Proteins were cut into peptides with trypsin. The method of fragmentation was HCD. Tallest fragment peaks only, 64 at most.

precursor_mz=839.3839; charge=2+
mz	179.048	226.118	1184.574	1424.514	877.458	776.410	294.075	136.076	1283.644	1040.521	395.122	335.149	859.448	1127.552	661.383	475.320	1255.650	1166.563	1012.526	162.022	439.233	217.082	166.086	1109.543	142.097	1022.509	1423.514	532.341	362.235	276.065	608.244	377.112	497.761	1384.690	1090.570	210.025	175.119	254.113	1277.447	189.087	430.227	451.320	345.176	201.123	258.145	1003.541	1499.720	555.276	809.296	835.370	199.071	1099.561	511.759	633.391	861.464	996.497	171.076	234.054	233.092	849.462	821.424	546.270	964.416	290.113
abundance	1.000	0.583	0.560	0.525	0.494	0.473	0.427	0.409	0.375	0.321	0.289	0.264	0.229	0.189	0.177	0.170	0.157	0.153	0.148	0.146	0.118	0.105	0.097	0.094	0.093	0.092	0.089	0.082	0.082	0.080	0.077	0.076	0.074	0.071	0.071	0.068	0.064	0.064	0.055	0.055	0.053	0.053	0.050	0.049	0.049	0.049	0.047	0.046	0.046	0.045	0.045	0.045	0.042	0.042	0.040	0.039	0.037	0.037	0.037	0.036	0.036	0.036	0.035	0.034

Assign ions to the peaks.
179.05 y1 +C[+57.0215], 294.08 y2 +D, 395.12 y3 +T, 362.24 b1 +[+304.2071]-G, 475.32 b2 +L, 532.34 b3 +G, 661.38 b4 +E, 776.41 b5 +D, 877.46 b6 +T, 1040.52 b7 +Y, 1127.55 b8 +S, 1184.57 b9 +G, 1283.64 b10 +V, 1384.69 b11 +T, 1499.72 b12 +D, 276.07 y2-H2O, 377.11 y3-H2O, 859.45 b6-H2O, 1022.51 b7-H2O, 1109.54 b8-H2O, 1166.56 b9-H2O, 633.39 a4, 849.46 a6, 1012.53 a7, 1099.56 a8, 1255.65 a10, 189.09 internal-DT-CO, 199.07 internal-DT-H2O, 201.12 internal-VT, 217.08 internal-DT, 258.15 internal-GVT, 345.18 internal-SGVT, 136.08 immonium Y

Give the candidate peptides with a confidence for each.
1. [+304.2071]-GLGEDTYSGVTDC[+57.0215] 99%

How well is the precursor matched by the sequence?
Referenced to the computed m/z of 839.3835, the error is +0.5 ppm.